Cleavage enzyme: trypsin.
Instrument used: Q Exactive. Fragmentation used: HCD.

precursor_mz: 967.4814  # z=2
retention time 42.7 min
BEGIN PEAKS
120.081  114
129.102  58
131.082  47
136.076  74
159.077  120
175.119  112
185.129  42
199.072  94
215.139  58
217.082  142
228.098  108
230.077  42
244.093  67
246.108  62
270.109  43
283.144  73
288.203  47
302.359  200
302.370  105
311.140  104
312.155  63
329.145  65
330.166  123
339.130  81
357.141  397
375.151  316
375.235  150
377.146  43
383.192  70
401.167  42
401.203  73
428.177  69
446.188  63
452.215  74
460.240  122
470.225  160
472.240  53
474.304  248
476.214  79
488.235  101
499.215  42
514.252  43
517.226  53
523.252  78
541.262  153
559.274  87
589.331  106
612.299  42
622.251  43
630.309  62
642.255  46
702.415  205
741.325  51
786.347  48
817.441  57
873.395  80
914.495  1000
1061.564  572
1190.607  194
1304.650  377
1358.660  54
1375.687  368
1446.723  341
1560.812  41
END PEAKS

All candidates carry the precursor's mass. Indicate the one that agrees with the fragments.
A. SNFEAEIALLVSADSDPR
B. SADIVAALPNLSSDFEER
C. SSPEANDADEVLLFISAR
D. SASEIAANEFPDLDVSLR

The answer is D. Tally of matched b and y ions: 1 for A, 2 for B, 2 for C and 20 for D.

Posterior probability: 99%
Explained peaks:
ion	m/z
imm(F)	120.081
a_2	131.082
b_2	159.077
y_1	175.119
internal IA	185.129
internal SE-H2O	199.072
internal SE	217.082
b_3-H2O	228.098
internal NE	244.093
b_3	246.108
y_2	288.203
internal SEI-H2O	312.155
internal SEI	330.166
b_4-H2O	357.141
b_4	375.151
y_3	375.235
internal ASEI	401.203
a_5	460.240
b_5-H2O	470.225
y_4	474.304
b_5	488.235
b_6-H2O	541.262
b_6	559.274
y_5	589.331
b_7-H2O	612.299
b_7	630.309
y_6	702.415
y_7	817.441
b_9	873.395
y_8	914.495
y_9	1061.564
y_10	1190.607
y_11	1304.650
y_12-NH3	1358.660
y_12	1375.687
y_13	1446.723